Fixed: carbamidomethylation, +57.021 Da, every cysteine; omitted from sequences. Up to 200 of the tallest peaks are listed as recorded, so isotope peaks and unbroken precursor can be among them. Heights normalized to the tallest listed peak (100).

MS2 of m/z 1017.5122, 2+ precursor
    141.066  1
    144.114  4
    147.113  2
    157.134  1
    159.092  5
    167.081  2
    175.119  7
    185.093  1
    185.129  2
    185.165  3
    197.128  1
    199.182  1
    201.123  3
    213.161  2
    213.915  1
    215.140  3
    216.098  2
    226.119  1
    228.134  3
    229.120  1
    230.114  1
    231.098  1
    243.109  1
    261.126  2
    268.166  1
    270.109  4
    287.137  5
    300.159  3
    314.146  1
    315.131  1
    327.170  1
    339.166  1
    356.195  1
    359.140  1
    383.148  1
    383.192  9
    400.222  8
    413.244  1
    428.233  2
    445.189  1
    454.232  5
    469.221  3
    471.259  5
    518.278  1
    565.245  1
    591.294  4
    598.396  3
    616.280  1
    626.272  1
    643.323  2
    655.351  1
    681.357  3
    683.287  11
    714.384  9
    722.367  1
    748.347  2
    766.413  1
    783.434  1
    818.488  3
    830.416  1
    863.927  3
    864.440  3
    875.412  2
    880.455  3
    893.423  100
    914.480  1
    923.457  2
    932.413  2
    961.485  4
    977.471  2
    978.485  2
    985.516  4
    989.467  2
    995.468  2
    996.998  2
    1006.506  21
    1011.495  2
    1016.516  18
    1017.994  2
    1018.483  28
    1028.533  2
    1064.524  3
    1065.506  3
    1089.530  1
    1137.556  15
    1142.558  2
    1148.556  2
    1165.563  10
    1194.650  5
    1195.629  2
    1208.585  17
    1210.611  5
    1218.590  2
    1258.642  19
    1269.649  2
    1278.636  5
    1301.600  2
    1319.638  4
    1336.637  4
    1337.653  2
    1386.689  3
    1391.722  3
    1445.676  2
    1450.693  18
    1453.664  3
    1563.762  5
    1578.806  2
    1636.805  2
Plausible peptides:
1. K(carb)DLALNQAMIPLGSCTMK [very likely, 85%]
Mass error: -0.5 ppm | Matched intensity: 56% | Bonds covered: 12 of 17 | Protein match: Glycine dehydrogenase (decarboxylating) (gcvP, A0A2T4XXP2) | Location: 498-515 | Protein's organism: Enterobacter cloacae | Measured neutral mass: 2033.010 Da
Interpreted peaks: 147.113 [y1+ +K]; 626.272 [y5+]; 683.287 [y6+ +G]; 893.423 [y8+ +PL]; 1006.506 [y9+ +I]; 1137.556 [y10+ +M]; 1208.585 [y11+ +A]; 1336.637 [y12+ +Q]; 1450.693 [y13+ +N]; 1563.762 [y14+ +L]; 287.137 [b2+ +K(carb)D]; 400.222 [b3+ +L]; 471.259 [b4+ +A]; 1028.533 [b9+]; 261.126 [y2-NH3+]; 875.412 [y8-H2O+]; 989.467 [y9-NH3+]; 1319.638 [y12-NH3+]; 923.457 [y17-NH3++]; 270.109 [b2-NH3+]; 383.192 [b3-NH3+]; 454.232 [b4-NH3+]; 681.357 [b6-NH3+]; 880.455 [b8-NH3+]; 1011.495 [b9-NH3+]; 1391.722 [b13-NH3+]; 144.114 [a1+]; 157.134 [internal-LA-CO]; 185.129 [internal-LA]; 201.123 [internal-DL-CO]; 228.134 [internal-LN]; 229.120 [internal-DL]; 243.109 [internal-NQ]; 268.166 [internal-PLG]; 300.159 [internal-DLA]; 314.146 [internal-NQA]; 356.195 [internal-LNQ]; 413.244 [internal-DLAL]; 445.189 [internal-NQAM]; 616.280 [internal-PLGSCT]

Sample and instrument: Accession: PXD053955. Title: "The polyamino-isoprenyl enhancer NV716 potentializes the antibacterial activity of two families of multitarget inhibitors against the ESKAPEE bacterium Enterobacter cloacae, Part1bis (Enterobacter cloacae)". Sampled organism(s): Enterobacter cloacae. Peptides were generated by digestion with trypsin. Instrument of acquisition: Q Exactive Plus. Where isotope peaks gave a fragment's charge, it was converted to its singly charged m/z.